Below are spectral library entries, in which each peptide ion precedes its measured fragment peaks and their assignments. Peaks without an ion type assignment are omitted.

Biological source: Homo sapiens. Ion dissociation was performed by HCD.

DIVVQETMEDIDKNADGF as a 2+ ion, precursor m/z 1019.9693
328.186;100% b3
229.118;96% b2
201.123;71% a2
1355.559;27% y12
766.334;26% y7
994.435;24% y9
427.258;22% b4
651.305;20% y6
228.134;19% int(VQ)
1595.663;19% y14-17
1123.493;15% y10
1255.538;14% y11 M+1
357.177;14% int(VQE)
258.107;13% int(QE)
1254.539;12% y11
1485.616;8% y13 M+1
1484.623;7% y13
166.086;7% y1
199.144;7% int(VV)
327.203;6% int(VVQ)
171.149;6% int(VV-28)
244.093;6% int(ADG)
223.108;6% y2
1630.732;6% b14
1612.667;5% y14
1105.484;5% y10-18
785.389;5% b7
213.160;5% int(IV)
245.076;5% int(ED)
429.206;5% int(DKNA)
456.242;5% int(VVQE)
684.357;4% b6
Chance of being right: 0.99

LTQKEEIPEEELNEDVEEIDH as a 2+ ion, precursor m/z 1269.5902
1696.718;100% y14
729.376;80% b6
156.077;49% y1
271.104;42% y2
842.460;41% b7
600.335;39% b5
240.134;34% int(KE-18)
197.128;32% b2-18
325.186;27% b3-18
642.270;27% y5
582.325;23% b5-18
741.336;22% y6
814.461;21% a7
500.270;19% int(KEEI)
856.363;19% y7
259.092;18% int(EE)
110.071;17% imm H
1099.437;15% y9
472.202;15% int(LNED)
711.364;13% b6-18
258.144;13% int(KE)
387.187;12% int(KEE)
228.134;12% int(LN)
824.445;12% b7-18
471.291;12% b4
384.188;12% y3
253.093;12% y2-18
357.178;12% int(ELN)
230.113;12% int(TQ)
701.380;11% a6
712.309;11% int(PEEELN)
985.398;11% y8
513.229;10% y4
358.160;10% int(VEE)
Chance of being right: 0.99